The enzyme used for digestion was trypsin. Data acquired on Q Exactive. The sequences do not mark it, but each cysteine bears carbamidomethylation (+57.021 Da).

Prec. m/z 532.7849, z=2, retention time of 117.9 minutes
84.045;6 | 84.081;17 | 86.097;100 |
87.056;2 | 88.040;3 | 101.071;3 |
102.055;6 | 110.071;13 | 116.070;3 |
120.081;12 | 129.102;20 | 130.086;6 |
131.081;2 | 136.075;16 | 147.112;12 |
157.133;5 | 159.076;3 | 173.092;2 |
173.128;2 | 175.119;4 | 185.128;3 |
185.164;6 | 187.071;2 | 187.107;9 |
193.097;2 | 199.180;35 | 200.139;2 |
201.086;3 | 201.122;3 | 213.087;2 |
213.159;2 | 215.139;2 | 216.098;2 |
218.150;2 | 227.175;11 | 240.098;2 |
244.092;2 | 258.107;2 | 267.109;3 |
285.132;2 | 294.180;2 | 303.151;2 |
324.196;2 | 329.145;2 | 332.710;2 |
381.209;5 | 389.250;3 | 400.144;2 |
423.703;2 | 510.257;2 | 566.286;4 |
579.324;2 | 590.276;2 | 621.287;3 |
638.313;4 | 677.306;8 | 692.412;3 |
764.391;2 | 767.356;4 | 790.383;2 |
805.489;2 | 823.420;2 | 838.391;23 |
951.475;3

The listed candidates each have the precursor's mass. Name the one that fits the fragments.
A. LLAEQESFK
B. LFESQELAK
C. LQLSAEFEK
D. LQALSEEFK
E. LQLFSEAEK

A
How many b and y ions does each candidate match? 9 for A, 3 for B, 3 for C, 4 for D and 3 for E.

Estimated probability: 0.99
Peak annotations: 84.045: imm E-H2O, 84.081: imm K-NH3, 86.097: imm L/I, 101.071: imm Q, 102.055: imm E, 120.081: imm F, 129.102: y1-H2O, 130.086: y1-NH3, 147.112: y1, 157.133: int(LA-CO), 173.092: int(AE-CO), 185.128: int(LA), 199.180: a2, 201.086: int(AE), 227.175: b2, 240.098: int(EQ-H2O), 258.107: int(EQ), 294.180: y2, 329.145: int(AEQ), 381.209: y3, 510.257: y4, 621.287: y5-NH3, 638.313: y5, 767.356: y6, 838.391: y7, 951.475: y8